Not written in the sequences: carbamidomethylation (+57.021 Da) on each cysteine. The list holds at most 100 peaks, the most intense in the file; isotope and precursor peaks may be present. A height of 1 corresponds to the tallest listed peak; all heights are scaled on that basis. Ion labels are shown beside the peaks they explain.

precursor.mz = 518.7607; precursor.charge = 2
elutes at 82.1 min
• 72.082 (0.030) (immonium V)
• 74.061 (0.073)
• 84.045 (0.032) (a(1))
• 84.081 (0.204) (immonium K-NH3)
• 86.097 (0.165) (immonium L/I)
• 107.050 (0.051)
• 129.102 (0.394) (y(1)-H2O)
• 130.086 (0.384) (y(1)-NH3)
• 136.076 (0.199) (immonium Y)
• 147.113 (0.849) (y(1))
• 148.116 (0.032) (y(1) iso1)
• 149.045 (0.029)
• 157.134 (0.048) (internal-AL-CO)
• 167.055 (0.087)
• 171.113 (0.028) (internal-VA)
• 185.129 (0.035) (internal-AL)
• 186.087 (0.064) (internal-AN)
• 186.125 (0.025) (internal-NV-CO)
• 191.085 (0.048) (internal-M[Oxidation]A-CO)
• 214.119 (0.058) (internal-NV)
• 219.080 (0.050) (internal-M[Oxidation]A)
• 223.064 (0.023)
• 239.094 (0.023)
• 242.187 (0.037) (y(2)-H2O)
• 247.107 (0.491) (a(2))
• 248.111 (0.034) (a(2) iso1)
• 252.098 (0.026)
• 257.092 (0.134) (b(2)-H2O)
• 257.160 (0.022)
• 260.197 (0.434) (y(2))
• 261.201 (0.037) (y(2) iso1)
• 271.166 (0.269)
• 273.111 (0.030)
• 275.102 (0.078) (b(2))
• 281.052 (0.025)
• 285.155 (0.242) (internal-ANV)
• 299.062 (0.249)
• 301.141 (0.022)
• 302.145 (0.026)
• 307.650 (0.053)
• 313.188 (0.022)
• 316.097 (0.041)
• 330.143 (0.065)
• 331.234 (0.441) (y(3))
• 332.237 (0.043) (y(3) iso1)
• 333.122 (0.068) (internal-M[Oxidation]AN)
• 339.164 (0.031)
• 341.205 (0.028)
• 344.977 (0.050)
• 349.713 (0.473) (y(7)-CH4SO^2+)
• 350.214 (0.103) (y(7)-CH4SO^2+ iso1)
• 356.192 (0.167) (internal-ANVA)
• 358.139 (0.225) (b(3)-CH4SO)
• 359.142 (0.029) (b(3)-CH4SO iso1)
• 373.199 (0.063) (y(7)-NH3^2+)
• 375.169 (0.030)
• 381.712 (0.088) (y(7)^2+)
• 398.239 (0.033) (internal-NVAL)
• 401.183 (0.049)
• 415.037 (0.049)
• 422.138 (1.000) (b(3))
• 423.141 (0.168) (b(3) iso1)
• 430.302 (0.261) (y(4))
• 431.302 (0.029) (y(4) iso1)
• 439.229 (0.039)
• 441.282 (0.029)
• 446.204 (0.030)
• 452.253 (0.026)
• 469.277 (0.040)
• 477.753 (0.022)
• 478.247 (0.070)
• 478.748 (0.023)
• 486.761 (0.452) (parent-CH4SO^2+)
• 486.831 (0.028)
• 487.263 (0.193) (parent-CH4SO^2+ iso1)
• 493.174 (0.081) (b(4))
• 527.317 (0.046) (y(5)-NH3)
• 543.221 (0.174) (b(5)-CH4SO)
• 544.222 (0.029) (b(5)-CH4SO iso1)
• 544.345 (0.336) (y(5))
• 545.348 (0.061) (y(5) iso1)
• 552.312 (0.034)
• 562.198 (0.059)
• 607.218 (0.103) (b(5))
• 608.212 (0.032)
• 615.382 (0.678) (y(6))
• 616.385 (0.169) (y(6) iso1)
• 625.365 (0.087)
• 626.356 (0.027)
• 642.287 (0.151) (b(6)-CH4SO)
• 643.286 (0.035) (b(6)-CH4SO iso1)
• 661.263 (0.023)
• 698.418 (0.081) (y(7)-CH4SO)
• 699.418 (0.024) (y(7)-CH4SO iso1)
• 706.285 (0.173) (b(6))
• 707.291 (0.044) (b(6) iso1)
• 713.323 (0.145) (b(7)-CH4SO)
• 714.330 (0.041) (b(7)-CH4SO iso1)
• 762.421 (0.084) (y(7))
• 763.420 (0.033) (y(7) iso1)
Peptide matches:
1. [Gln->pyro-Glu]-QYM[Oxidation]ANVALK [secure, 99%]
Modified residues: cyclisation to pyroglutamate on the N-terminus and oxidation on M3 | Calculated mass: 1035.5059 Da | Precursor mass error: +0.9 ppm | Share of listed intensity explained: 84% | Bond coverage: 7 of 8 | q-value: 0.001 | Order not fixed by the main ion series: Q1-Y2

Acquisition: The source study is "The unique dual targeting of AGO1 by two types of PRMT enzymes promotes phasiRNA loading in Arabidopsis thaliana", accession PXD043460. The sample comes from Arabidopsis thaliana. The study examines arginine methylation of the Arabidopsis silencing effector AGO1 and the PRMT enzymes responsible. An AGO1 protein band excised from SDS-PAGE was digested and analysed by LC-MS/MS to map symmetric and asymmetric arginine dimethylation sites. Experimental condition: extract: in-gel trypsin digest. Cleaved with trypsin. The experiment used Q Exactive as its mass spectrometer.